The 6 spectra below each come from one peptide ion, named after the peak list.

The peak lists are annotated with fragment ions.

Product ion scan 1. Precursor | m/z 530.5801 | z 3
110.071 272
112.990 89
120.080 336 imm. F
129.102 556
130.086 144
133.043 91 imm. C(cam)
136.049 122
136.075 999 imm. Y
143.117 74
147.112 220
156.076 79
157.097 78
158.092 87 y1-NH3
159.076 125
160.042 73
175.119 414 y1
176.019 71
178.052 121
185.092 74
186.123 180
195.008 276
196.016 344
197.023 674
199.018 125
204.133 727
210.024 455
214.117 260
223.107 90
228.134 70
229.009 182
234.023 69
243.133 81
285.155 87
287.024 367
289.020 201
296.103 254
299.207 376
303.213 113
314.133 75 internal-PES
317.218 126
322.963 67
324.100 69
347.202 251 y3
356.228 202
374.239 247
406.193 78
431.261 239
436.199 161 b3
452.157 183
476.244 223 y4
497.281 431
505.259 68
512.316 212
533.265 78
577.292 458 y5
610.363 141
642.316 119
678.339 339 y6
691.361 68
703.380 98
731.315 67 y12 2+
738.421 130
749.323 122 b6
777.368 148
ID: KC(cam)FPESYTTEATR
Probability: 99%
Close rivals: none

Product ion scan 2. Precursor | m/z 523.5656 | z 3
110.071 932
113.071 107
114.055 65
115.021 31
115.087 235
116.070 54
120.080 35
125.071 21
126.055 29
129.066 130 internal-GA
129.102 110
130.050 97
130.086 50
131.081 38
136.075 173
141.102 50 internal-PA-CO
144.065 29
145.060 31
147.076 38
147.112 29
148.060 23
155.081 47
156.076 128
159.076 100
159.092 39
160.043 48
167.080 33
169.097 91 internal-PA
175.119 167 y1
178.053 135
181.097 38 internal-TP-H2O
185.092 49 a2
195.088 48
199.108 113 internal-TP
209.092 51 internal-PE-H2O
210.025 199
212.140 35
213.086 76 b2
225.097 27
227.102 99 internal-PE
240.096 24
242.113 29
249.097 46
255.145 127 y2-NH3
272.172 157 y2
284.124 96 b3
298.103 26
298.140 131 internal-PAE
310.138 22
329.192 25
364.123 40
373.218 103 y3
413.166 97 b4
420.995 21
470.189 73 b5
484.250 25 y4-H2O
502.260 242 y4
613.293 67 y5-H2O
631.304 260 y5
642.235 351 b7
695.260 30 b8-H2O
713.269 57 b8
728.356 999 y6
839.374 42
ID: DPAEGDGAQPEETPR
Probability: 99%
Close rivals: none

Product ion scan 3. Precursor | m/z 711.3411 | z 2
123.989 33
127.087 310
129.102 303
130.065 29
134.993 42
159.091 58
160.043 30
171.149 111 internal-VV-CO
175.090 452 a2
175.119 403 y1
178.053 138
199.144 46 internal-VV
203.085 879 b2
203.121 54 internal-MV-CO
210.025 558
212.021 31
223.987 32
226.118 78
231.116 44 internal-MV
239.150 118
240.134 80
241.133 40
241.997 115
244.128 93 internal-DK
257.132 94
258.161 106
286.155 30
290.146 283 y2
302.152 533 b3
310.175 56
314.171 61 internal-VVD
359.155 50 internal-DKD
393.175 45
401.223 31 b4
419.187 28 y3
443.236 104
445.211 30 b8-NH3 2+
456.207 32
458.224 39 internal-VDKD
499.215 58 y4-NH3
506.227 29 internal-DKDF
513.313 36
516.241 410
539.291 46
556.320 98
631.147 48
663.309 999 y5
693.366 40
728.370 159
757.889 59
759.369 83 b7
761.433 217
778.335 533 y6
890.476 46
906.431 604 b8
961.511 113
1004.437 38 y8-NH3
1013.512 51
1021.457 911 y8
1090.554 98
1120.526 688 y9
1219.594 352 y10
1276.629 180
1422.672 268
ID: AMVVDKDFPEDR
Probability: 99%
Close rivals: none

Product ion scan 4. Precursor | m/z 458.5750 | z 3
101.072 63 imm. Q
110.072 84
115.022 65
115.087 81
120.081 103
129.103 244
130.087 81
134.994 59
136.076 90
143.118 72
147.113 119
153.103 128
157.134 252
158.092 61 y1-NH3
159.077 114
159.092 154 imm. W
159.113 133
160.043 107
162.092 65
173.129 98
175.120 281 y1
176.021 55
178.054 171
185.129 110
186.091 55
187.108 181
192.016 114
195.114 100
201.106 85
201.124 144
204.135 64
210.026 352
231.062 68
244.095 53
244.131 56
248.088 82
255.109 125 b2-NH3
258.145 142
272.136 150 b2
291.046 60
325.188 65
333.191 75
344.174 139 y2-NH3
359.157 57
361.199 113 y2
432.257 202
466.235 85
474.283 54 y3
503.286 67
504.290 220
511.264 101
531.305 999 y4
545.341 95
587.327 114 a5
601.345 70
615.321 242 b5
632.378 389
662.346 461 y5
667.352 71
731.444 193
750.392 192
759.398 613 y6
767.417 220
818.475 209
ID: DRKSQPMGLWR
Probability: 99%
Close rivals: none

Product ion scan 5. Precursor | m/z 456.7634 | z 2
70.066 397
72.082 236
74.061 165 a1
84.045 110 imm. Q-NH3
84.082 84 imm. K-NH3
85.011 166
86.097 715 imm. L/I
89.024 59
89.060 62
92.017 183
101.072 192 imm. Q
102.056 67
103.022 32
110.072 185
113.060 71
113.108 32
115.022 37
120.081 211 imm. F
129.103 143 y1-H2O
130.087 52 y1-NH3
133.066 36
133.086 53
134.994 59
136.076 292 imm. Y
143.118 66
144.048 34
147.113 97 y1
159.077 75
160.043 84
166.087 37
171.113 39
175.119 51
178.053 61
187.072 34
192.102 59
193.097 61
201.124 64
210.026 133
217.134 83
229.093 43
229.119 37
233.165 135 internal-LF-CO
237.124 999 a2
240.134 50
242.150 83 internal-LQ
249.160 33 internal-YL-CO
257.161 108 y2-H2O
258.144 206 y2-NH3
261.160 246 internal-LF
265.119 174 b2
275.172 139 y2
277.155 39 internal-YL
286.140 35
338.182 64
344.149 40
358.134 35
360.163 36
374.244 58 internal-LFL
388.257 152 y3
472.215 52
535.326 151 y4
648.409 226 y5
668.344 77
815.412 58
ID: TYLFLQK
Probability: 99%
Close rivals: none

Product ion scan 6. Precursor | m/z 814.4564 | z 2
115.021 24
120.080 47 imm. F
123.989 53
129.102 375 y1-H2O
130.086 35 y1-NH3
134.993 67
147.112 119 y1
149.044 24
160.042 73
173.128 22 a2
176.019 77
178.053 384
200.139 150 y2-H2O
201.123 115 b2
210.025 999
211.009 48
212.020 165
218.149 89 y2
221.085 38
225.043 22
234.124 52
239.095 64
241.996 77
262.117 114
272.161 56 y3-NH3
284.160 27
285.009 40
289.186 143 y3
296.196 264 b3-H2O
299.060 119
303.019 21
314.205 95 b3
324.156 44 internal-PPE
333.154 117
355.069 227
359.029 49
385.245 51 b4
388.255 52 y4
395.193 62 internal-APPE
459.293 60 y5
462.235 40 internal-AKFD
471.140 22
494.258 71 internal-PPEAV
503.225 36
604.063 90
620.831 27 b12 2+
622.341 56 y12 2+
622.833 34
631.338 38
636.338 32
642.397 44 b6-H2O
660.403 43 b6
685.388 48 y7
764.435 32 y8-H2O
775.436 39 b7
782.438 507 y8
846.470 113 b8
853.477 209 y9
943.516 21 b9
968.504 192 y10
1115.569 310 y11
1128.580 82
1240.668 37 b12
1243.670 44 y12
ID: LSLAKFDAPPEAVAAK
Probability: 99%
Close rivals: none

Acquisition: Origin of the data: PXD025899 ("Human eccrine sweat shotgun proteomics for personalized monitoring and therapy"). The material is from Homo sapiens. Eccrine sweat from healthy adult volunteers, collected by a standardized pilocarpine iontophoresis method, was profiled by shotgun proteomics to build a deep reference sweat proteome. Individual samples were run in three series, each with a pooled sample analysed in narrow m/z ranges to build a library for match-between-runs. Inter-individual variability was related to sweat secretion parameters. The sample was digested using trypsin. Spectra were acquired on Q Exactive Plus. Fragment m/z values are singly charged equivalents where a charge could be assigned, and as recorded otherwise.